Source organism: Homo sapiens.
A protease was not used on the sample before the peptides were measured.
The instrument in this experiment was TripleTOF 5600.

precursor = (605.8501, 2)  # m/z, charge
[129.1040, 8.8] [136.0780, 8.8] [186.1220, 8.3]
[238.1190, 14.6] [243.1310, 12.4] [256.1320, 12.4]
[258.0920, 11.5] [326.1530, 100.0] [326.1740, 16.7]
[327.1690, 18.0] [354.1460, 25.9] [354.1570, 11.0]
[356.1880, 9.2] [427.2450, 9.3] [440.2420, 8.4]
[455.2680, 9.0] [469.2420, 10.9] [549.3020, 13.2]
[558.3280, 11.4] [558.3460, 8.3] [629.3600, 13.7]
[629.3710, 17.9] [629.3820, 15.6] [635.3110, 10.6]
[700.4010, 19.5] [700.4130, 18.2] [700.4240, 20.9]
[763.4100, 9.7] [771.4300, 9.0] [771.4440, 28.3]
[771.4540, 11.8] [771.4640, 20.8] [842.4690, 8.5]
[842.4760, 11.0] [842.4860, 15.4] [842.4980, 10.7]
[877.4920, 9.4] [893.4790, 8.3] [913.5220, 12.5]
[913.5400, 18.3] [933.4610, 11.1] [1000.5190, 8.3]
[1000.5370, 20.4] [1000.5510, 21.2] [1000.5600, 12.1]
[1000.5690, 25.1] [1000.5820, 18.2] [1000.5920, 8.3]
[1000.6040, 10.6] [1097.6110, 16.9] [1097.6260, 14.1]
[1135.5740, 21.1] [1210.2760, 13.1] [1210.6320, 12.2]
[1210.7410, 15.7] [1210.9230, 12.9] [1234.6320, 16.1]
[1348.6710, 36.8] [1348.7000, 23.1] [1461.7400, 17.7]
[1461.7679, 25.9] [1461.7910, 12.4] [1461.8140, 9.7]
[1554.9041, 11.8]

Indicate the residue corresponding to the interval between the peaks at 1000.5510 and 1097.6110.
A residue mass of 97.0528, that of proline (P), matches the observed gap of 97.0600.

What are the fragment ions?
558.33 y6; 629.37 y7 +A; 700.41 y8 +A; 771.44 y9 +A; 842.49 y10 +A; 913.52 y11 +A; 1000.55 y12 +S; 1097.61 y13 +P; 549.30 y13 2+; 440.24 b5

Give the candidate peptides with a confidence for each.
IPSAAAAAAAAGRI
Match confidence: confident
Alternatives: n/a

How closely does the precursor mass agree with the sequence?
Error +2.2 ppm vs. calculated m/z 605.8488.

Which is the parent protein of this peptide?
Polypyrimidine tract-binding protein 1 (PTBP1, P26599), residues 339 to 352.

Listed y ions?
y6, y7, y8, y9, y10, y11, y12 and y13.

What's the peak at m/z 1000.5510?
m/z 1000.5510 is assigned as y12, that is, the last 12 residues (SAAAAAAAAGRI), charge 1+.